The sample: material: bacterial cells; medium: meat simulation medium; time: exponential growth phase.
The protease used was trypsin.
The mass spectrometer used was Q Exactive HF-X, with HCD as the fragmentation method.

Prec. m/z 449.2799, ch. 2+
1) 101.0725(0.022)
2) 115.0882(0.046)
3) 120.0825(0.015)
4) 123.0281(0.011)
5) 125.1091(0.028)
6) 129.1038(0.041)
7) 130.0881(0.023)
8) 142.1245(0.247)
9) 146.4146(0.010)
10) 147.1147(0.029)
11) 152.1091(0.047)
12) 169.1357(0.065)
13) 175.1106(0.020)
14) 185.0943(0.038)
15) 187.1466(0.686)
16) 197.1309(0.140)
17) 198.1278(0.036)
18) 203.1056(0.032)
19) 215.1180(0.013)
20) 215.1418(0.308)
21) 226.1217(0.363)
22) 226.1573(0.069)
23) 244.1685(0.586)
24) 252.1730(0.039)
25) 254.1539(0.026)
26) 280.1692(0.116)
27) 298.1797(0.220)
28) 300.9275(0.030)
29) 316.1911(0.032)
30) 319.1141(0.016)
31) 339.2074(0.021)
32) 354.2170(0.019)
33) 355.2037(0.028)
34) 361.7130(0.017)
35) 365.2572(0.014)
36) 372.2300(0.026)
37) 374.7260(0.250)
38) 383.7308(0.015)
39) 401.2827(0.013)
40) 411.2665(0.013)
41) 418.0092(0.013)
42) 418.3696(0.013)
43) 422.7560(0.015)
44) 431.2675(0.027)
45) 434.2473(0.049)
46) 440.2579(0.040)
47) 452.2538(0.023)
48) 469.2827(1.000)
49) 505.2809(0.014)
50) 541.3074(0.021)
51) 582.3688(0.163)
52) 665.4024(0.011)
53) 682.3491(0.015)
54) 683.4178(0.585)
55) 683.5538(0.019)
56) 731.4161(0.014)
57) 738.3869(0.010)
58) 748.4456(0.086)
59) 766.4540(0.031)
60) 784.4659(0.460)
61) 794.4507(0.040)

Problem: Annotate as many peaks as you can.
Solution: Imm-Q = 101.0725, y1-18 = 129.1038, y1-17 = 130.0881, y1 = 147.1147, int. TT-28 = 175.1106, int. TT-18 = 185.0943, a2 = 187.1466, b2-18 = 197.1309, int. PQ-28 = 198.1278, int. TT = 203.1056, b2 = 215.1418, int. PQ = 226.1217, y2-18 = 226.1573, y2 = 244.1685, b3-18 = 298.1797, b3 = 316.1911, int. LPQ = 339.2074, y3-18 = 354.2170, y3-17 = 355.2037, y3 = 372.2300, y7-18^2 = 383.7308, b4-18 = 411.2665, int. TLPQ = 440.2579, y4-17 = 452.2538, y4 = 469.2827, y5 = 582.3688, y6-18 = 665.4024, y6 = 683.4178, y7-18 = 766.4540, y7 = 784.4659

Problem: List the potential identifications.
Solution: ITTLPQPK, probability 0.99

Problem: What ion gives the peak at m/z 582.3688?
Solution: The annotation at m/z 582.3688 is y5, which stands for the last 5 residues (LPQPK), charge 1+.

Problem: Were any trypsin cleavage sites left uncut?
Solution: There are none.

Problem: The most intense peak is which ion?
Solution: m/z 469.2827 corresponds to y4, i.e. the last 4 residues (PQPK), charge 1+.

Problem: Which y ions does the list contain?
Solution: y1, y2, y3, y4, y5, y6 and y7.